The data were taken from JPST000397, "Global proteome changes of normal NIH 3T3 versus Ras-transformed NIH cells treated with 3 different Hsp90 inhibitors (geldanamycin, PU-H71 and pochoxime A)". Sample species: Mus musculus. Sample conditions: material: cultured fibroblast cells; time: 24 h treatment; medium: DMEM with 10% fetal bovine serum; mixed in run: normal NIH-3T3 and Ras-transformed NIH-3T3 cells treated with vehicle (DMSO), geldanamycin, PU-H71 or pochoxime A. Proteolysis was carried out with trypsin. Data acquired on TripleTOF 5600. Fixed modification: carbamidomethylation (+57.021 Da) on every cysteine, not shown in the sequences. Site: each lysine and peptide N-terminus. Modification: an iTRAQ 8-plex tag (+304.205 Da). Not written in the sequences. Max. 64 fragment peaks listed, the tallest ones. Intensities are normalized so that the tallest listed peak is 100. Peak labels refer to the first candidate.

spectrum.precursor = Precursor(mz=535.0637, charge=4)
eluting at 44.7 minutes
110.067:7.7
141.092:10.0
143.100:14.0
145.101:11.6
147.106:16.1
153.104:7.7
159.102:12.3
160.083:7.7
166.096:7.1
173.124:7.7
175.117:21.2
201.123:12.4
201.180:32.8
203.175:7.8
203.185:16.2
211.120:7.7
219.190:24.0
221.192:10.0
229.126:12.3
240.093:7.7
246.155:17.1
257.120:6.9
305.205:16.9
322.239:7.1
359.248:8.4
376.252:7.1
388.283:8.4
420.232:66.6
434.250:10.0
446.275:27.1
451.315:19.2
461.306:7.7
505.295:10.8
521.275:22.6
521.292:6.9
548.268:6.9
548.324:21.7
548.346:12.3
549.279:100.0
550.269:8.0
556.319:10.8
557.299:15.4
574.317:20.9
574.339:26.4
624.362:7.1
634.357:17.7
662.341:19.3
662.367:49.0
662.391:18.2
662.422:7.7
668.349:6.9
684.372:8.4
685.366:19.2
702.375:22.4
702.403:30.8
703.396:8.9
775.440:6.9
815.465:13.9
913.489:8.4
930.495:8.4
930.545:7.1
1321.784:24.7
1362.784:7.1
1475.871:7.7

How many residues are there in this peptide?
Peptide length = 13 residues.

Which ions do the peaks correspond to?
y1+ at 175.117, y2+ at 246.155, y4+ at 446.275, y5+ at 574.339, y6+ at 702.375, y7+ at 815.465, y8+ at 930.495, y9+ at 1362.784, y10+ at 1475.871, b1+ at 420.232, b2+ at 549.279, b3+ at 662.367, b4+ at 775.440, y2-NH3+ at 229.126, y5-H2O+ at 556.319, y5-NH3+ at 557.299, y6-H2O+ at 684.372, y6-NH3+ at 685.366, a2+ at 521.292, a3+ at 634.357, internal-SI at 201.123, internal-QQ at 257.120

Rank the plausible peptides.
DELLKDLQQSIAR
Assignment confidence: almost certain, 99%

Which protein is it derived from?
Programmed cell death 6-interacting protein (Pdcd6ip, Q9WU78), residues 703 to 715.

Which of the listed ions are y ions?
y1, y2, y4, y5, y6, y7, y8, y9 and y10.

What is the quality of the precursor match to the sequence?
Taking 535.0664 as the calculated m/z, the error equals -5.0 ppm.